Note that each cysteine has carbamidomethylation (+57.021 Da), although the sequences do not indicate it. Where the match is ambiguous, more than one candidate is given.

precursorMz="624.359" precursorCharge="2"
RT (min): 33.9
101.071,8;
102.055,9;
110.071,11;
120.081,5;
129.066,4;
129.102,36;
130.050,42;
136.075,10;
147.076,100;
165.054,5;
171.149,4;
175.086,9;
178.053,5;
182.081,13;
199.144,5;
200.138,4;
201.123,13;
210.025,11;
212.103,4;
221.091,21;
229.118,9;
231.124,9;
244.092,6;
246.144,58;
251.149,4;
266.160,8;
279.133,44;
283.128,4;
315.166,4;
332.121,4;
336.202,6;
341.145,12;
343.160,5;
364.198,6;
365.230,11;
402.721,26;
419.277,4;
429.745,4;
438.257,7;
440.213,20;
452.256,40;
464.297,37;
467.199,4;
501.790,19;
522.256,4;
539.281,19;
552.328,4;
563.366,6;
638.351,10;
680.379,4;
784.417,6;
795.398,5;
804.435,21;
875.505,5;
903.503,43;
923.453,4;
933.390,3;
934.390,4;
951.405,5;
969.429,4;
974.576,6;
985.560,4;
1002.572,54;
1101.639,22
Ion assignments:
147.076	y1
246.144	y2
784.417	y7
266.160	b2
365.230	b3
464.297	b4
804.435	b7
402.721	b7²⁺
903.503	b8
452.256	b8²⁺
1002.572	b9
501.790	b9²⁺
1101.639	b10
129.066	y1-H2O
130.050	y1-NH3
229.118	y2-NH3
875.505	a8
974.576	a9
171.149	internal VV-CO
199.144	internal VV
212.103	internal PN
244.092	internal NE
336.202	internal HVV
341.145	internal PNE
343.160	internal NEV
440.213	internal VPNE
539.281	internal PNEVV
638.351	internal PNEVVV
101.071	Q immonium
102.055	E immonium
110.071	H immonium
Peptide candidates: {"KHVVPNEVVVQ": "99%"}
Modified residues: none; Formula: C56H94N16O16; Intensity explained: 70%; Observed mass: 1246.703 Da; Specificity: one end was not made by the enzyme; Residues the ladder does not order: K1-H2, P5-E7

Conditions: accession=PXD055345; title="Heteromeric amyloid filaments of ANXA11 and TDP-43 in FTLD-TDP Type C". The sample comes from Homo sapiens. Sarkosyl-insoluble filaments were extracted from cortex of individuals with FTLD-TDP Type C and analysed by chymotryptic peptide mass spectrometry. The aim was to identify the proteins that make up the filaments, including ANXA11 together with TDP-43. Runs are STAGE-tip peptide fractions from two individuals. Experimental condition: material: prefrontal cortex, sarkosyl-insoluble filament extract; clinical group: FTLD-TDP type C; extract: sarkosyl-insoluble, chymotrypsin digest; fraction: 1. Cleaved with chymotrypsin. Instrument: Q Exactive Plus; fragmentation: HCD.